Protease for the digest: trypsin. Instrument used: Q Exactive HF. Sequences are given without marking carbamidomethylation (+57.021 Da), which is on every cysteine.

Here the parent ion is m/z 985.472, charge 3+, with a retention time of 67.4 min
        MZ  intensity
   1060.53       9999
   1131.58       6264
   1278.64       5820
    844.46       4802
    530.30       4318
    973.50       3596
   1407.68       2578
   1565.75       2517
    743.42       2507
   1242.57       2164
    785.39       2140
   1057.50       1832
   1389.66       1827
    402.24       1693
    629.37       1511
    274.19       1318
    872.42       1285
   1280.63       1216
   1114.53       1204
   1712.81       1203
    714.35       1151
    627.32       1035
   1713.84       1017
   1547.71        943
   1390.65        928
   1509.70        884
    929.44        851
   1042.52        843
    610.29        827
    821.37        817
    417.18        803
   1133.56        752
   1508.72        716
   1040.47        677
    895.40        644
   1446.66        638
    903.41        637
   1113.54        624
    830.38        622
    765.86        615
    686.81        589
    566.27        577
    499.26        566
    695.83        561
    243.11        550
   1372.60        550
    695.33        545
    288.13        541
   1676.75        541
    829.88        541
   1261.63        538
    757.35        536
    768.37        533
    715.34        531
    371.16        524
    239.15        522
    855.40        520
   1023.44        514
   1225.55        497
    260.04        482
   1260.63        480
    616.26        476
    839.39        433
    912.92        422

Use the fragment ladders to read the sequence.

Precursor m/z = 985.472, charge = 3+, neutral mass = 2953.394 Da.

y series (read from the C-terminus; start 19.018, water plus a proton):
y2 274.19: +255.17 = a gap that could be R + V
y3 402.24: +128.05 = Q
y4 530.30: +128.06 = Q
y5 629.37: +99.07 = V
y6 743.42: +114.05 = N
y7 844.46: +101.04 = T
y8 973.50: +129.04 = E
y9 1060.53: +87.03 = S
y10 1131.58: +71.05 = A
y11 1278.64: +147.06 = F
y12 1407.68: +129.04 = E
y13 1508.72: +101.04 = T
y14 1565.75: +57.03 = G
y15 1712.81: +147.06 = F
The whole peptide (MH+) lies 1241.59 above the last y ion, matching a gap of unknown composition

From a start of one proton (1.007), the b ions read from the N-terminal end:
b(n) 499.26: +498.25 = a gap of unknown composition
b(n) 627.32: +128.06 = Q
b(n) 714.35: +87.03 = S
b(n) 785.39: +71.04 = A
b(n) 872.42: +87.03 = S
b(n) 929.44: +57.02 = G
b(n) 1057.50: +128.06 = Q
b(n) 1114.53: +57.03 = G
b(n) 1242.57: +128.04 = Q
b(n) 1446.66: +204.09 = a gap that could be F + G
b(n) 1547.71: +101.05 = T
b(n) 1676.75: +129.04 = E

These steps get as far as <gap 498.25>QSASGQGQFGTEFASETNVQQ<gap 255.17>, leaving the gaps open.

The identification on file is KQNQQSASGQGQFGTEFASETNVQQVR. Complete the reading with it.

KQNQ accounts for the 498.25 gap (calc. 498.255).
VR accounts for the 255.17 gap (calc. 255.170).
Its calculated mass is 2953.391 Da, and the precursor gives 2953.394.

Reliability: almost certain
Fragment ions: 1060.53 is y9; 1131.58 is y10; 1278.64 is y11; 844.46 is y7; 530.30 is y4; 973.50 is y8; 1407.68 is y12; 1565.75 is y14; 743.42 is y6; 1242.57 is b12; 785.39 is b7; 1057.50 is b10; 1389.66 is b13; 402.24 is y3; 629.37 is y5; 274.19 is y2; 872.42 is b8; 1114.53 is b11; 1712.81 is y15; 714.35 is b6; 627.32 is b5; 1547.71 is b15; 1390.65 is b26²⁺; 929.44 is b9; 1042.52 is y9-H2O; 610.29 is b5-NH3; 1508.72 is y13; 1040.47 is b10-NH3; 1446.66 is b14; 903.41 is b17-H2O²⁺; 830.38 is b16-NH3²⁺; 686.81 is b13-NH3²⁺; 499.26 is b4; 695.83 is y12-NH3²⁺; 243.11 is internal QN; 1372.60 is b13-NH3; 695.33 is b13²⁺; 1676.75 is b16; 829.88 is b16-H2O²⁺; 1261.63 is y11-NH3; 768.37 is b7-NH3; 371.16 is internal QNQ; 239.15 is b2-H2O; 855.40 is b8-NH3; 1225.55 is b12-NH3; 1260.63 is y11-H2O